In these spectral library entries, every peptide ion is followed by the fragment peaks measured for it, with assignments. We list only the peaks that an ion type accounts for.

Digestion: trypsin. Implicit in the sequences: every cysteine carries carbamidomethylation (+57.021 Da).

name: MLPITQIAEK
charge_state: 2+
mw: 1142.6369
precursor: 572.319
MZ: [245.126, 342.180, 343.194, 347.193, 440.247, 460.270, 553.329, 588.327, 624.363, 689.378, 802.460, 899.510, 1012.591]
intensity: [23, 14, 25, 31, 77, 73, 53, 61, 48, 385, 125, 1000, 74]
assignment: ["b2+", "b3+", "internal ITQ", "y3+", "internal PITQ", "y4+", "internal PITQI", "y5+", "internal PITQIA", "y6+", "y7+", "y8+", "y9+"]
P(correct): 99%